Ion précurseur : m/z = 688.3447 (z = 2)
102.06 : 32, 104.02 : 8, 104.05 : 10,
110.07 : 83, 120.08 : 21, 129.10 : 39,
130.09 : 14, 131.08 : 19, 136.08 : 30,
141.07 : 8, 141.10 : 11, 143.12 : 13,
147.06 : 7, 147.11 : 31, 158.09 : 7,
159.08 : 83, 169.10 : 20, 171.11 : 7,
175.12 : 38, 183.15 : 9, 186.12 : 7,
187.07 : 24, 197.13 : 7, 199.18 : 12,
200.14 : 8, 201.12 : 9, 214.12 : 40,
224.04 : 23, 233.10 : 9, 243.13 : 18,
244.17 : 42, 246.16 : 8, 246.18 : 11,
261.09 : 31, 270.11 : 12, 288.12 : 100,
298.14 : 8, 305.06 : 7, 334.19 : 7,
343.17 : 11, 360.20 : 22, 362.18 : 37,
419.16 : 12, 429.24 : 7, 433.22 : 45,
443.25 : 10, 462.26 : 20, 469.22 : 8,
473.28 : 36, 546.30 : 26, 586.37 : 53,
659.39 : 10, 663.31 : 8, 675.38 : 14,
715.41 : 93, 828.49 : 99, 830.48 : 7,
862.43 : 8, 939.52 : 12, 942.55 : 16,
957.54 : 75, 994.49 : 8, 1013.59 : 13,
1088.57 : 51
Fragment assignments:
m/z 175.12: y1
m/z 246.16: y2
m/z 360.20: y3
m/z 473.28: y4
m/z 586.37: y5
m/z 715.41: y6
m/z 828.49: y7
m/z 957.54: y8
m/z 1088.57: y9
m/z 159.08: b2
m/z 288.12: b3
m/z 419.16: b4
m/z 158.09: y1-NH3
m/z 343.17: y3-NH3
m/z 939.52: y8-H2O
m/z 141.07: b2-H2O
m/z 270.11: b3-H2O
m/z 131.08: a2
m/z 187.07: internal GE
m/z 233.10: internal EM-CO
m/z 243.13: internal EL
m/z 261.09: internal EM
m/z 102.06: immonium E
m/z 104.05: immonium M
Candidate: TGEMELELLNAR, probability 99%
Modifications: none; Formula: C57H98N16O21S; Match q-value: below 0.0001; Species: Bacillus subtilis; Observed mass: 1374.675 Da; Residues the ladder does not order: T1-G2

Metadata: Species of origin: Bacillus subtilis subsp. subtilis str. 168. Recorded for this sample: strain: 168. Proteins were proteolysed with trypsin. The mass spectrometer used for acquisition was Q Exactive.